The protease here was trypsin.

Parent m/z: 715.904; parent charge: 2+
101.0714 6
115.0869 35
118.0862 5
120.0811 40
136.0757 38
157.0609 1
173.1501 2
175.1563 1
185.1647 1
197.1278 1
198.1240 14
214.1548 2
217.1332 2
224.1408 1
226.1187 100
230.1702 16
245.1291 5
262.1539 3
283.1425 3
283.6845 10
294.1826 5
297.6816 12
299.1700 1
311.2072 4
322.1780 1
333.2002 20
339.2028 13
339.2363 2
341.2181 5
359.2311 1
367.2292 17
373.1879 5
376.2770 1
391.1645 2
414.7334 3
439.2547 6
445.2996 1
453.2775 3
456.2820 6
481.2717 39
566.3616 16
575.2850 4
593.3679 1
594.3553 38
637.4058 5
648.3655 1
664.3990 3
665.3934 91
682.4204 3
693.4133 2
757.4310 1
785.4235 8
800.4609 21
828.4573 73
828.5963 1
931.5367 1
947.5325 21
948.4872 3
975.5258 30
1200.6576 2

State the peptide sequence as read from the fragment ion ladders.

Converting the precursor at m/z 715.904 (2+) to neutral mass gives 1429.793 Da.

Reading the y ions from the C-terminus, with water plus a proton (19.018) as the start:
y1 118.0862: +99.0684 = V
y3 359.2311: +241.1449 = a gap, perhaps L/I + Q
y4 456.2820: +97.0509 = P
The whole peptide (MH+) lies 974.52 above the last y ion, matching residues left unassigned

The b ions, taken from the N-terminus, build up from a proton (1.007):
b1 367.2292: +366.2219 = H with the terminal +229.16
b2 481.2717: +114.0425 = N
b3 594.3553: +113.0836 = L/I
b4 665.3934: +71.0381 = A
b5 828.4573: +163.0639 = Y
b6 975.5258: +147.0685 = F

Putting the steps together: [TMT6plex]-HNLAYFP<241.1449>V. This is not a full sequence. L = Leu or Ile.

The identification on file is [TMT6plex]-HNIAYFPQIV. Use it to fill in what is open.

Gap 241.1449 -> QI (241.143)
Whole peptide: calculated 1429.792 Da, measured 1429.793.

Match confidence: 0.99
Fragment ions: 226.1187 = int(PQ); 665.3934 = b4; 828.4573 = b5; 120.0811 = Imm-F; 481.2717 = b2; 594.3553 = b3; 136.0757 = Imm-Y; 975.5258 = b6; 800.4609 = a5; 947.5325 = a6; 367.2292 = b1; 566.3616 = a3; 230.1702 = intact tag; 198.1240 = int(PQ-CO); 339.2028 = int(PQI); 456.2820 = y4; 439.2547 = y4-NH3; 101.0714 = Imm-Q; 118.0862 = y1; 373.1879 = int(FPQ); 341.2181 = y3-H2O; 245.1291 = int(FP); 453.2775 = a2; 414.7334 = b5++; 339.2363 = a1; 217.1332 = int(FP-CO); 299.1700 = int(NIA); 359.2311 = y3; 648.3655 = b4-NH3